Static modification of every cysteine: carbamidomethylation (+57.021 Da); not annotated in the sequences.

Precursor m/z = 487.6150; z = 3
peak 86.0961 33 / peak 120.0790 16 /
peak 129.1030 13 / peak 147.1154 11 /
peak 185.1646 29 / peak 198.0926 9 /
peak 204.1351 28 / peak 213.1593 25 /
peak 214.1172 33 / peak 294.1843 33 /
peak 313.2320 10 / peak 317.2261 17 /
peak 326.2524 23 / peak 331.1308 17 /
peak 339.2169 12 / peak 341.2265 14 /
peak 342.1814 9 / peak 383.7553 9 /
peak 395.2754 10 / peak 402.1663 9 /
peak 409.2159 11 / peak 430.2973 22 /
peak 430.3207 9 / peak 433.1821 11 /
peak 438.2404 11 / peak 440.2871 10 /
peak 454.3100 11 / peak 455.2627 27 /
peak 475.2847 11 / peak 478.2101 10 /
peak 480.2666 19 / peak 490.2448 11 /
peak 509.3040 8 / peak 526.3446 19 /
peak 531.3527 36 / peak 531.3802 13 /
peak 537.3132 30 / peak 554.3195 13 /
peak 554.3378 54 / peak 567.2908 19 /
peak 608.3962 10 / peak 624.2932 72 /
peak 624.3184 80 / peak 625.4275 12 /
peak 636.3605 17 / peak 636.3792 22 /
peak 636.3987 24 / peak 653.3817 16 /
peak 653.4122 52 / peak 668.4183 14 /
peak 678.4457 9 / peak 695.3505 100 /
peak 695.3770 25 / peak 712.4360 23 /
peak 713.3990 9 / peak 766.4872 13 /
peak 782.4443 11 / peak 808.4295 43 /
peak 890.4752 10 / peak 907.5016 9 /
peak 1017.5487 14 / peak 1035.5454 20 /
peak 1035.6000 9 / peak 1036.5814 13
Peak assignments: 147.12 is y1 +K, 294.18 is y2 +F, 409.22 is y3 +D, 567.29 is y5 +SA, 624.29 is y6 +G, 695.35 is y7 +A, 808.43 is y8 +L, 907.50 is y9 +V, 214.12 is b2 +VN, 554.34 is b6, 653.41 is b7 +V, 766.49 is b8 +L, 129.10 is y1-H2O, 890.48 is y9-NH3, 537.31 is b6-NH3, 636.38 is b7-NH3, 1035.60 is b12-NH3, 526.34 is a6, 331.13 is GSAD internal, 342.18 is NVAG internal, 86.10 is Imm-L/I, 120.08 is Imm-F
Proposed sequence: VNVAGLVLAGSADFK (prob. 0.99)
Modified residues: none | Formula: C66H109N17O20 | Monoisotopic mass: 1459.8035 Da | Error: +13.5 ppm | Cleavages seen: 9 of 14 | Source protein: Eukaryotic peptide chain release factor subunit 1 (ETF1, P62495) | Location: 219-233 | Precursor neutral mass: 1459.823 Da | Residues whose order the peaks leave open: V1-N2, V3-L6, S11-A12

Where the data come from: The sample under study is from Homo sapiens. Proteolysis: trypsin. Acquired on TripleTOF 5600.